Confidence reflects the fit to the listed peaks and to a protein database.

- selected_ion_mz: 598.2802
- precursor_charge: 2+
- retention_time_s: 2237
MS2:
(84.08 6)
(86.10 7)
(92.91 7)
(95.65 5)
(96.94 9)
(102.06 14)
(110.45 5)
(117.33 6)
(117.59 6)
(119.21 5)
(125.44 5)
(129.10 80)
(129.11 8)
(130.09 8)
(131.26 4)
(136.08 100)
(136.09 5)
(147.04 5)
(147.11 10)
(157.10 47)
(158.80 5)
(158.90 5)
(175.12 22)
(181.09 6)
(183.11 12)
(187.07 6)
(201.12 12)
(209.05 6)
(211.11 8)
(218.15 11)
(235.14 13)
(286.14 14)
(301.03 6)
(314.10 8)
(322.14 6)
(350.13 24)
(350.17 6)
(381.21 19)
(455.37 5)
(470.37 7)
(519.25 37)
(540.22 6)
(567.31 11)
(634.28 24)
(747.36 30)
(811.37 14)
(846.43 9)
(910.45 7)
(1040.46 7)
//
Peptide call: ADYVLDGTADR
Confidence in the match: very high
Mods: none; Monoisotopic mass: 1194.5517 Da; Error: -4.9 ppm; Matched intensity: 41%; Cleavages seen: 6 of 10; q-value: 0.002; Source protein: Dephospho-CoA kinase (coaE, A0A0K2G924); Position in protein: 172-182; Species: Nitrospira moscoviensis; Measured neutral mass: 1194.546 Da
Peak annotations: imm(L/I) 86.10, imm(Y) 136.08, y1 175.12, b2 187.07, internal-LDG 286.14, a3 322.14, b3 350.13, y5 519.25, y6 634.28, y7 747.36, y8 846.43

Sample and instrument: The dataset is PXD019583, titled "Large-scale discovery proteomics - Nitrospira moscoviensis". Species of origin: Nitrospira moscoviensis. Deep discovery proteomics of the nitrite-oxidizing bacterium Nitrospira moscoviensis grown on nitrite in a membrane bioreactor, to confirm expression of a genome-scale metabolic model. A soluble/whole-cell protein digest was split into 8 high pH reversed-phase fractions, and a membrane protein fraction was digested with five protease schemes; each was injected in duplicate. Experimental condition: run type: fraction series; strain: M-1; genome: NZ_CP011801.1; material: cells; medium: NOB mineral salts medium with nitrite; setting: membrane bioreactor, steady state; extract: soluble protein fraction, high pH reversed-phase fractionated; fraction: high pH fraction 1. Proteins were cut into peptides with trypsin. What were the spectra measured on? Q Exactive.